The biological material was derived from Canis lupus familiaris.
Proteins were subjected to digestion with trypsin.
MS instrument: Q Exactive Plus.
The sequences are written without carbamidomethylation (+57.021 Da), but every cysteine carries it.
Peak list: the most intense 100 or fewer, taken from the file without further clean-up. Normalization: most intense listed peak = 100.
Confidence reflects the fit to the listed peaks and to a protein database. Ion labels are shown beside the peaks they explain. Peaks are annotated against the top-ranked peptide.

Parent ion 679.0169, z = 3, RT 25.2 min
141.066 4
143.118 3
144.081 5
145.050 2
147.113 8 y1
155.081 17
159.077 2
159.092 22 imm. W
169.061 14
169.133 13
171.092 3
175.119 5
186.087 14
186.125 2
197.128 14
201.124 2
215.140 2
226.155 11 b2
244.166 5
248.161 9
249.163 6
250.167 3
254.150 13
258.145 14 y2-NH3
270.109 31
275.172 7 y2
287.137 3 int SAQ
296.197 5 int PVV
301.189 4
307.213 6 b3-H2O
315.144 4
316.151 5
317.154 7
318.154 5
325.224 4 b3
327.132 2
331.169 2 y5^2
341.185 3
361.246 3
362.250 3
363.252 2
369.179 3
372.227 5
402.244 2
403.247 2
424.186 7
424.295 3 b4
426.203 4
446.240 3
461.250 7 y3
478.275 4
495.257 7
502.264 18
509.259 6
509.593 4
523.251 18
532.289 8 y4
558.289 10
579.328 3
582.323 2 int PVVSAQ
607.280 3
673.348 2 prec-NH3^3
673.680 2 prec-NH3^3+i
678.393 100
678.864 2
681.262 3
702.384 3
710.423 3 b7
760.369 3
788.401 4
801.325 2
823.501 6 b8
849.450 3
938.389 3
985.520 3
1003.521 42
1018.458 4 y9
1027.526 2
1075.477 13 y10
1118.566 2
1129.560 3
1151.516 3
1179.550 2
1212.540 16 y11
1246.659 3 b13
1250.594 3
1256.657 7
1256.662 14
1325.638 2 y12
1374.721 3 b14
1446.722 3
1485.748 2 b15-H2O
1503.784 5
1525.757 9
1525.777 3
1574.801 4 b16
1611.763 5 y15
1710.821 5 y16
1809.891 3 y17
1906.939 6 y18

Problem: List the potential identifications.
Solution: KPVVSAQLHGGGDQEAWQK
Estimated confidence: secure, 99%

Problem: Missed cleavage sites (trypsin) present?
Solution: No missed sites.

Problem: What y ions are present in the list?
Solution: y1, y2, y3, y4, y5, y9, y10, y11, y12, y15, y16, y17 and y18.